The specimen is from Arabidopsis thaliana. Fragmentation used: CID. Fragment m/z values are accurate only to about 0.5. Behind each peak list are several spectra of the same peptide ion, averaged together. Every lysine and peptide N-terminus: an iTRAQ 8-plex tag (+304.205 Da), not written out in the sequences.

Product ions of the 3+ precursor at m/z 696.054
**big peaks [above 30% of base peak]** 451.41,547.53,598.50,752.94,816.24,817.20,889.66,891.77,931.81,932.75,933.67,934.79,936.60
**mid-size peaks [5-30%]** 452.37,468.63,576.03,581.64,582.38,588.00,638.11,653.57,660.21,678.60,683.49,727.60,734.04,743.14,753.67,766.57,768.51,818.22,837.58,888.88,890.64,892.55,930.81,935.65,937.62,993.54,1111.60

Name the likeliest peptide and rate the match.
AGLQYVGPDLDAMK
Confidence: confident

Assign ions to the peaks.
451.41 = y1, 452.37 = y1 iso1, 547.53 = y7(2+), 576.03 = y8(2+), 582.38 = y2, 653.57 = y3, 660.21 = b10(2+), 752.94 = b12(2+), 768.51 = y4, 837.58 = b5, 936.60 = b6, 937.62 = b6 iso1, 993.54 = b7

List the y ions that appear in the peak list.
y1, y2, y3, y4, y7 and y8.

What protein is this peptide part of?
26S proteasome non-ATPase regulatory subunit 11 homolog (RPN6, Q9LP45), residues 271 to 284.